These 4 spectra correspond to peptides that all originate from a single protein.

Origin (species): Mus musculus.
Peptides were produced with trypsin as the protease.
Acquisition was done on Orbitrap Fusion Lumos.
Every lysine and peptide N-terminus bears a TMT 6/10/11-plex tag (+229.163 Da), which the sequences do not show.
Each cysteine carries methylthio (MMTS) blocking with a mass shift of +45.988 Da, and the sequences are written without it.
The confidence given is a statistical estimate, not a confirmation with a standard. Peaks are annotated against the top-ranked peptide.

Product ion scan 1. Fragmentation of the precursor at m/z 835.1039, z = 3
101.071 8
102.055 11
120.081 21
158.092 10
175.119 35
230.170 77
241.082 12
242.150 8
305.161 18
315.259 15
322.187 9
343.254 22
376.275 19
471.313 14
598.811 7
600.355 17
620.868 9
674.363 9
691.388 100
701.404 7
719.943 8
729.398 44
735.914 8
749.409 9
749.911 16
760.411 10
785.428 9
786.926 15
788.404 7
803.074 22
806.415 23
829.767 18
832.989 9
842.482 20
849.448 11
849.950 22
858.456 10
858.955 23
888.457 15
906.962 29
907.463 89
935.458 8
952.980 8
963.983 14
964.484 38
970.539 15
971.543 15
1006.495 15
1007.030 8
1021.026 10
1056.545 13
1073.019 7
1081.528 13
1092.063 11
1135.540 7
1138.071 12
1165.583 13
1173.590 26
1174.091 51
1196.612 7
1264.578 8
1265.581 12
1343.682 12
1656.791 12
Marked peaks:
* 101.071 = imm(Q)
* 102.055 = imm(E)
* 120.081 = imm(F)
* 158.092 = y(1)-17
* 175.119 = y(1)
* 230.170 = intact tag
* 242.150 = IQ internal
* 305.161 = y(2)-17
* 315.259 = a(1)
* 322.187 = y(2)
* 343.254 = b(1)
* 471.313 = b(2)
* 600.355 = b(3)
* 674.363 = y(6)-17
* 691.388 = y(6)
* 701.404 = a(4)
* 729.398 = b(4)
* 749.409 = b(10)^2
* 749.911 = b(10)^2 M+1
* 806.415 = y(7)
* 842.482 = b(5)
* 849.448 = b(12)^2
* 906.962 = b(13)^2
* 935.458 = y(8)
* 963.983 = b(14)^2
* 970.539 = b(6)
* 971.543 = b(6) M+1
* 1006.495 = y(9)
* 1135.540 = y(10)
* 1264.578 = y(11)
* 1265.581 = y(11) M+1
Proposed sequence: LQEEIQLREEAEN[+0.9840]NLAAFR
Match confidence: firm, 99%

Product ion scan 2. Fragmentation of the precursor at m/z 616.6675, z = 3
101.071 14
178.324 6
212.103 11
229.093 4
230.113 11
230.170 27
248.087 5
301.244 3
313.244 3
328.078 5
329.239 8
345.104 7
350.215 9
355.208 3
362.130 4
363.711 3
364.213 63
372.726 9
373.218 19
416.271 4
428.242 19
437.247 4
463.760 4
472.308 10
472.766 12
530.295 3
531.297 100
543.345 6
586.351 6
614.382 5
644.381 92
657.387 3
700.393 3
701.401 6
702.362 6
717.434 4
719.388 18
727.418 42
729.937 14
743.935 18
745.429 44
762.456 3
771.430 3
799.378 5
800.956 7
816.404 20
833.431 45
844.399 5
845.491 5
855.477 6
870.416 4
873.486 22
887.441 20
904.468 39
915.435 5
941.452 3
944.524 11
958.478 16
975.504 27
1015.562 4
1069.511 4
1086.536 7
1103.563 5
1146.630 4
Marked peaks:
* 101.071 = imm(Q)
* 212.103 = TQ-18 internal
* 229.093 = NN internal
* 230.113 = TQ internal
* 230.170 = intact tag
* 248.087 = y(2)
* 301.244 = a(1)
* 329.239 = b(1)
* 345.104 = y(3)-17
* 362.130 = y(3)
* 416.271 = b(2)
* 472.308 = NK internal
* 531.297 = b(3)
* 543.345 = ANK internal
* 586.351 = NKN internal
* 614.382 = AANK internal
* 644.381 = b(4)
* 657.387 = ANKN internal
* 700.393 = NKNN internal
* 702.362 = y(4)-17
* 717.434 = a(5)
* 719.388 = y(4)
* 727.418 = b(5)-18
* 743.935 = b(10)^2
* 745.429 = b(5)
* 800.956 = b(11)^2
* 816.404 = y(5)-17
* 833.431 = y(5)
* 845.491 = a(6)
* 855.477 = b(6)-18
* 873.486 = b(6)
* 887.441 = y(6)-17
* 904.468 = y(6)
* 944.524 = b(7)
* 958.478 = y(7)-17
* 975.504 = y(7)
* 1015.562 = b(8)
* 1086.536 = y(8)-17
* 1103.563 = y(8)
Proposed sequence: VSDLTQAANKNND
Match confidence: firm, 99%

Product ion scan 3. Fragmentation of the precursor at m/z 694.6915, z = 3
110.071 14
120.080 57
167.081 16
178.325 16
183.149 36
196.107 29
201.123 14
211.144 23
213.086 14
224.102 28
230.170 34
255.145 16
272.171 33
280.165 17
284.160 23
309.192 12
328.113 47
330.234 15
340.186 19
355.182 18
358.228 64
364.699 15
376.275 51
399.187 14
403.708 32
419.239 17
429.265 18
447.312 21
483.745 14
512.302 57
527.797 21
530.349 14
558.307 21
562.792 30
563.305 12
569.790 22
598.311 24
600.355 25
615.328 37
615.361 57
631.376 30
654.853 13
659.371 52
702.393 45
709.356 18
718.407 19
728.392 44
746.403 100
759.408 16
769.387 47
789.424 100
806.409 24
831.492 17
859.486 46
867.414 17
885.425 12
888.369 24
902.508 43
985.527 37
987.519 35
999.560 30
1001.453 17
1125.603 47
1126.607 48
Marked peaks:
* 120.080 = imm(F)
* 183.149 = PL-28 internal
* 201.123 = SL internal
* 211.144 = PL internal
* 230.170 = intact tag
* 255.145 = y(2)-17
* 272.171 = y(2)
* 284.160 = SPV internal
* 330.234 = a(2)
* 358.228 = b(2)
* 419.239 = y(3)
* 512.302 = b(4)
* 563.305 = y(11)-98^2
* 615.361 = y(5)
* 631.376 = a(5)
* 659.371 = b(5)
* 702.393 = y(6)
* 718.407 = a(6)
* 728.392 = b(6)-18
* 746.403 = b(6)
* 789.424 = y(7)
* 831.492 = a(7)
* 859.486 = b(7)
* 902.508 = y(8)
* 985.527 = b(9)-98
* 999.560 = y(9)
* 1125.603 = y(11)-98
* 1126.607 = y(11)-98 M+1
Proposed sequence: GAPGFSLGS[+79.9663]PLSSPVFPR
Match confidence: firm, 99%

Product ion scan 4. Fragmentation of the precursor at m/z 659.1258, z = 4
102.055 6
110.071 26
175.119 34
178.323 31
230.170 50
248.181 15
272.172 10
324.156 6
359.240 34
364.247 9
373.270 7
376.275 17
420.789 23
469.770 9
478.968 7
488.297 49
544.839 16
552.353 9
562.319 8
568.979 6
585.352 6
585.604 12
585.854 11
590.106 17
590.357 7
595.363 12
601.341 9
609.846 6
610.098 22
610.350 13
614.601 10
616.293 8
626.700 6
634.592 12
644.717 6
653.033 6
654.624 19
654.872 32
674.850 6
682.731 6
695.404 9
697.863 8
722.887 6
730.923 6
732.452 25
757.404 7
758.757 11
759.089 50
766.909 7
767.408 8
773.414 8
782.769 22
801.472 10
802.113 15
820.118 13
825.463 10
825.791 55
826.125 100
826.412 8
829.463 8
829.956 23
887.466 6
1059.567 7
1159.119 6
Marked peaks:
* 175.119 = y(1)
* 230.170 = intact tag
* 359.240 = y(3)
* 488.297 = b(5)^2
* 544.839 = b(6)^2
* 595.363 = b(7)^2
* 644.717 = b(12)^3
* 654.624 = precursor-18^4
* 654.872 = precursor-17^4
* 682.731 = b(13)^3
* 695.404 = b(9)^2
* 722.887 = y(11)^2
* 730.923 = b(10)^2
* 759.089 = b(15)^3
* 773.414 = y(12)^2
* 782.769 = b(16)^3
* 829.956 = y(13)^2
* 887.466 = y(14)^2
Proposed sequence: SKVSDLTQ[+0.9840]AANKNNDALR
Match confidence: good, 90%

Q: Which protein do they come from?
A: Desmin (Des, P31001).

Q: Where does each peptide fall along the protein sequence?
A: GAPGFSLGSPLSSPVFPR (20-37), LQEEIQLREEAENNLAAFR (193-211), SKVSDLTQAANKNNDALR (297-314), VSDLTQAANKNND (299-311).

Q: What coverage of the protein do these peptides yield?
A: Covered residues: 55/469 (12%).